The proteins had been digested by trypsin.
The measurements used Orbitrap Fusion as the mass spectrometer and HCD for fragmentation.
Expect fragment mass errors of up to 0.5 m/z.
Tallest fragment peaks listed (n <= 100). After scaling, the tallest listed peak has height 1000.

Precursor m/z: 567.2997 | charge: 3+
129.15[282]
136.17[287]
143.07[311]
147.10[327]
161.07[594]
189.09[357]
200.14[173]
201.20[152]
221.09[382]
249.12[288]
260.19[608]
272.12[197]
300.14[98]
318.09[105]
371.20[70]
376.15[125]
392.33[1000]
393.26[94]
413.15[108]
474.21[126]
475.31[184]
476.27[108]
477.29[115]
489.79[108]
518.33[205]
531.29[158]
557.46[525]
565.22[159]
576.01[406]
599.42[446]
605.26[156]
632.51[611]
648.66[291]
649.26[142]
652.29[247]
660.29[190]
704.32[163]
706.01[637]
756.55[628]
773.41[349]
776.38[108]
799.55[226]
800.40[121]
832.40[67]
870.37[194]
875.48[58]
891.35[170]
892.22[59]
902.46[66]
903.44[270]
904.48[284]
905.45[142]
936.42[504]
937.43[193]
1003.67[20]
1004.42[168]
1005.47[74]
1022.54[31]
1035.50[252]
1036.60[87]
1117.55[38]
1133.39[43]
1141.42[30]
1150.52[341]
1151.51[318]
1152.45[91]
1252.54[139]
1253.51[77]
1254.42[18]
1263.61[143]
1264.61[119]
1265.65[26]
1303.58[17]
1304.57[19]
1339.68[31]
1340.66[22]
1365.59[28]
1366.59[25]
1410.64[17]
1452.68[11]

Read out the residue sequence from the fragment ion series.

Precursor neutral mass is 1698.877 Da (m/z 567.2997, charge state 3+).

The y-ion series, read from the C-terminus, with a start of 19.018 (water plus a proton):
y1 147.10: +128.08 = K/Q
y2 260.19: +113.09 = L/I
y4 531.29: +271.10 = a gap that could be D + R
y5 660.29: +129.00 = E
y6 773.41: +113.12 = L/I
y7 936.42: +163.01 = Y
y8 1035.50: +99.08 = V
y9 1150.52: +115.02 = D
y10 1263.61: +113.09 = L/I
y11 1410.64: +147.03 = F
From the end of the y ladder to the whole peptide (MH+): 289.24 = a gap that could be C + W

These steps get as far as <289.24>FLDVYLE<271.10>L(K/Q), leaving the gaps open. Each L may be isoleucine.

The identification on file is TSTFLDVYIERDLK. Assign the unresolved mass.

- TST: calculated 289.127, observed 289.24
- RD: calculated 271.128, observed 271.10
Calculated mass 1698.883 Da; observed 1698.877 Da.

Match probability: 0.99
Assigned peaks: [(147.10, "y1"), (260.19, "y2"), (531.29, "y4"), (660.29, "y5"), (773.41, "y6"), (936.42, "y7"), (1035.50, "y8"), (518.33, "y8^2"), (1150.52, "y9"), (576.01, "y9^2"), (1263.61, "y10"), (632.51, "y10^2"), (1410.64, "y11"), (706.01, "y11^2"), (756.55, "y12^2"), (189.09, "b2"), (129.15, "y1-H2O"), (272.12, "b3-H2O"), (1022.54, "b9-H2O"), (161.07, "a2"), (136.17, "imm(Y)"), (937.43, "y7+i"), (1036.60, "y8+i"), (1264.61, "y10+i")]